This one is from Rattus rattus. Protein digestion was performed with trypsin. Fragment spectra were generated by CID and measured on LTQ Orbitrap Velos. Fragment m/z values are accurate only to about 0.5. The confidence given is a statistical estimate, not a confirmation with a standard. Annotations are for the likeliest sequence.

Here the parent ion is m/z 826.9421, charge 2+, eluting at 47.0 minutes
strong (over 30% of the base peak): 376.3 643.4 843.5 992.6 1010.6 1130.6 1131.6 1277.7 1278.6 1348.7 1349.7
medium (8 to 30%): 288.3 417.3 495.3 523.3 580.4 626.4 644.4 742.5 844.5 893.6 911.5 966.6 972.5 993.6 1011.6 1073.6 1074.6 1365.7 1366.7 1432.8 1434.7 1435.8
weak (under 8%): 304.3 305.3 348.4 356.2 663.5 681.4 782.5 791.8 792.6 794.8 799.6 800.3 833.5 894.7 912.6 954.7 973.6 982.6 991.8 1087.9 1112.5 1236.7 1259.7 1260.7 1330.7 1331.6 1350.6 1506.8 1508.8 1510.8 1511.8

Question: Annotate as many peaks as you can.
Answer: 288.3 y2 | 417.3 y3 | 643.4 y5 | 742.5 y6 | 843.5 y7 | 972.5 y8 | 1073.6 y9 | 1130.6 y10 | 1277.7 y11 | 376.3 b1 | 523.3 b2 | 580.4 b3 | 681.4 b4 | 911.5 b6 | 1010.6 b7 | 1236.7 b9 | 1365.7 b10 | 626.4 y5-NH3 | 954.7 y8-H2O | 1112.5 y10-H2O | 1259.7 y11-H2O | 1260.7 y11-NH3 | 663.5 b4-H2O | 893.6 b6-H2O | 992.6 b7-H2O | 348.4 a1 | 495.3 a2 | 782.5 a5 | 982.6 a7 | 644.4 y5+i | 844.5 y7+i | 894.7 b6-H2O+i | 912.6 b6+i | 973.6 y8+i | 993.6 b7-H2O+i | 1011.6 b7+i | 1074.6 y9+i | 1131.6 y10+i | 1278.6 y11+i | 1366.7 b10+i

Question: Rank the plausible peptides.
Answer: {"(itraq8)-AFGTETVPEELR": "confident"}

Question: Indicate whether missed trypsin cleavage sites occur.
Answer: No site was missed.

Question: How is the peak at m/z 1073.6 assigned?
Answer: m/z 1073.6, ion y9, the last 9 residues (TETVPEELR), charge 1+.

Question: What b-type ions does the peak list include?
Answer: b1, b2, b3, b4, b6, b7, b9 and b10.

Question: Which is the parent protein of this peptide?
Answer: Calmodulin-regulated spectrin-associated protein 2 (Camsap2, D4AEC2, Rattus norvegicus), residues 43 to 54.